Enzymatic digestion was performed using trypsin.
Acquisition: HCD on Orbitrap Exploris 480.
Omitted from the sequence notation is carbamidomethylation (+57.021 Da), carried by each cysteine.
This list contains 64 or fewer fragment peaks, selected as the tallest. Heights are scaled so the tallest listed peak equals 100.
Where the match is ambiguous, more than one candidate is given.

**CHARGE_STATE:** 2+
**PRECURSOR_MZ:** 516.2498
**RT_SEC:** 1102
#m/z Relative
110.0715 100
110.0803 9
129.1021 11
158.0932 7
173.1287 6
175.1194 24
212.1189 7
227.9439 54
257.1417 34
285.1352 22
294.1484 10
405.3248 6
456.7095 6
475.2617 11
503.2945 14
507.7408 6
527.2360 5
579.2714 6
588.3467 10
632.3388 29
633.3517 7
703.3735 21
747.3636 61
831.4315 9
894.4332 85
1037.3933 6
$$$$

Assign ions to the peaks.
110.0715 Imm-H; 158.0932 y1-NH3; 175.1194 y1; 257.1417 a2; 285.1352 b2; 503.2945 y4; 507.7408 parent-NH3 2+; 632.3388 y5; 747.3636 y6; 894.4332 y7

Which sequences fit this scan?
#1 HFDETINR, 99%

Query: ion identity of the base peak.
The annotation at m/z 110.0715 is Imm-H, which stands for the immonium ion of histidine.